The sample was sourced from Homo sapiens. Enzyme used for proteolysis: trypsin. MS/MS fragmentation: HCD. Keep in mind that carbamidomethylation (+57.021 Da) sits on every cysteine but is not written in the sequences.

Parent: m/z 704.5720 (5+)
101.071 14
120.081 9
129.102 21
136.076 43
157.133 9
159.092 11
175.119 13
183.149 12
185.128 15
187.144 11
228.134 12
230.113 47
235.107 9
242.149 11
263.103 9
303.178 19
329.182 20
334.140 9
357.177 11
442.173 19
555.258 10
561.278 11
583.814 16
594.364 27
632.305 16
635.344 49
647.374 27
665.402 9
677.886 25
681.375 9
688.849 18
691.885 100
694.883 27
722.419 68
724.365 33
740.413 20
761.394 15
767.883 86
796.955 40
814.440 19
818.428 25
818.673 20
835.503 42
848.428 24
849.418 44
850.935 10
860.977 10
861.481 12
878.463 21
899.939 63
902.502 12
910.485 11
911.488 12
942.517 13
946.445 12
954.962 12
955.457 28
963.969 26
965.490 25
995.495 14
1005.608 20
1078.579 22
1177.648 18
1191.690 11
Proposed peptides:
1. KLLEGEESRINLPIQTYSALNFRETSPEQR (90%)
Mass error: +2.0 ppm
Explained intensity: 54%
Backbone bonds with an ion: 13 of 29
Protein: Desmin (DES, P17661)
Taxon: Homo sapiens
Neutral mass: 3517.824 Da
Assignments:
m/z 691.885: b12²⁺
m/z 767.883: y13²⁺
m/z 899.939: y15²⁺
m/z 635.344: b11²⁺
m/z 230.113: internal-QT
m/z 849.418: y14²⁺
m/z 136.076: immonium Y
m/z 796.955: b14²⁺
m/z 724.365: y12²⁺
m/z 955.457: y16-NH3²⁺
m/z 963.969: y16²⁺
m/z 878.463: y22³⁺
m/z 740.413: b13²⁺
m/z 303.178: y2
m/z 688.849: y11²⁺
m/z 632.305: y10²⁺
m/z 185.128: internal-AL
m/z 101.071: immonium Q
m/z 175.119: y1
m/z 902.502: b16-H2O²⁺
m/z 228.134: internal-IN
m/z 861.481: b15²⁺ isotope
m/z 954.962: y16-H2O²⁺
m/z 242.149: internal-IQ
m/z 860.977: b15²⁺
m/z 120.081: immonium F
m/z 157.133: internal-AL-CO